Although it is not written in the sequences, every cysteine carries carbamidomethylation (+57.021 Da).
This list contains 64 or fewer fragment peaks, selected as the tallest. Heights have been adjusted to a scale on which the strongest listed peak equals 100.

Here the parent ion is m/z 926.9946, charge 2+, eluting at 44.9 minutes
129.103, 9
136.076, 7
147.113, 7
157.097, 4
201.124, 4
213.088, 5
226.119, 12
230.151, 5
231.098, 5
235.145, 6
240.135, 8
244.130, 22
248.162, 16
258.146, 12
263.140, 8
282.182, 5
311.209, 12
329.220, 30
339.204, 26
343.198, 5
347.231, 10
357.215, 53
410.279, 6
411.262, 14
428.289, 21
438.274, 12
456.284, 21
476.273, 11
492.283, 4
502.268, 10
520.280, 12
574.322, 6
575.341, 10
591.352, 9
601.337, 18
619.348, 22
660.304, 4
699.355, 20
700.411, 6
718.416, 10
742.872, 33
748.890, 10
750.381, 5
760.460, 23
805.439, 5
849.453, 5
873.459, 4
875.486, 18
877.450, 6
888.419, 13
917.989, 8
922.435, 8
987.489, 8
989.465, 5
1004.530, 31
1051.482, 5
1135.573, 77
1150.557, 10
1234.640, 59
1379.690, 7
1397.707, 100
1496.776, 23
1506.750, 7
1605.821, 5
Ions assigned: 147.113: y1; 248.162: y2; 347.231: y3; 476.273: y4; 575.341: y5; 760.460: y7; 875.486: y8; 1004.530: y9; 1135.573: y10; 1234.640: y11; 1397.707: y12; 699.355: y12²⁺; 1496.776: y13; 748.890: y13²⁺; 805.439: y14²⁺; 157.097: b2; 244.130: b3; 357.215: b4; 456.284: b5; 619.348: b6; 718.416: b7; 849.453: b8; 1150.557: b11; 1506.750: b14; 1605.821: b15; 230.151: y2-H2O; 329.220: y3-H2O; 1379.690: y12-H2O; 226.119: b3-H2O; 339.204: b4-H2O; 438.274: b5-H2O; 601.337: b6-H2O; 700.411: b7-H2O; 129.103: a2; 428.289: a5; 591.352: a6; 917.989: parent-H2O²⁺; 201.124: int(SL); 235.145: int(VY-CO); 240.135: int(GSL-H2O); 258.146: int(GSL); 263.140: int(VY); 136.076: immonium Y
Proposed peptide: VGSLVYVMEDGKVEVTK (very strong)
PTMs: none
Mass error: +5.1 ppm
Intensity explained: 82%
Source protein: cGMP-dependent protein kinase 1 (PRKG1, Q13976)
Protein positions: 136-152
Organism: Homo sapiens
Order taken from the database: V1-G2

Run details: The material is from Homo sapiens. These are HCD spectra.